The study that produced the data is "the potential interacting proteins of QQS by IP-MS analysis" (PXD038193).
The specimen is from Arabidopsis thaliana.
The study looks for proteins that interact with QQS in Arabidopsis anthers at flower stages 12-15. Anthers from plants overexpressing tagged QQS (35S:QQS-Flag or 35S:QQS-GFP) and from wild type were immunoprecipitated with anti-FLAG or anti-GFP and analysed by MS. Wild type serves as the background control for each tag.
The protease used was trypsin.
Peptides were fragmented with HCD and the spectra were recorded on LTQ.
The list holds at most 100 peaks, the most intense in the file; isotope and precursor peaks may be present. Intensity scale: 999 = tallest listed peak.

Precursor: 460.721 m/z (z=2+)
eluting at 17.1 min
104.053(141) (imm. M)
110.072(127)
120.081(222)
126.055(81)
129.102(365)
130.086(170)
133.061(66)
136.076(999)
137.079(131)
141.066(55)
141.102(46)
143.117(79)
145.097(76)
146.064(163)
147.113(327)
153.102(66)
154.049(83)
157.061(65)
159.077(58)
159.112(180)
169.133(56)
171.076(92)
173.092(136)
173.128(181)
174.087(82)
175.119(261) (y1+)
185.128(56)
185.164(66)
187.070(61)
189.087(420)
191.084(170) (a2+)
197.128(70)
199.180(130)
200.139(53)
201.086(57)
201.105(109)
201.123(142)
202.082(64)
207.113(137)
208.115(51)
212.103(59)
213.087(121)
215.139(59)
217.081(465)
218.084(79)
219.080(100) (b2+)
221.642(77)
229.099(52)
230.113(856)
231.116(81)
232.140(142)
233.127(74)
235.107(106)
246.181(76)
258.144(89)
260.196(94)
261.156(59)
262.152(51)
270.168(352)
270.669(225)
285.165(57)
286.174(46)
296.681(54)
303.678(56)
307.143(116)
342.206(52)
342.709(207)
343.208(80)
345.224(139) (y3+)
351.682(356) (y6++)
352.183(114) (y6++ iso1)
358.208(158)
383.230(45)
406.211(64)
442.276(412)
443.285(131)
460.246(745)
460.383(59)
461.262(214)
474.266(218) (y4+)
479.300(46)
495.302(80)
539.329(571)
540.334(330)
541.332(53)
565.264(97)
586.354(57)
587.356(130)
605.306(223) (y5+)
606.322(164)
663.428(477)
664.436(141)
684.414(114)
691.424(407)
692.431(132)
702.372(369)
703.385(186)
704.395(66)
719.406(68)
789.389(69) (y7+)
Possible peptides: {"MSPMEVAR": "fairly high"}
Modified residues: none | Molecular formula: C37H65N11O12S2 | Matched intensity: 11% | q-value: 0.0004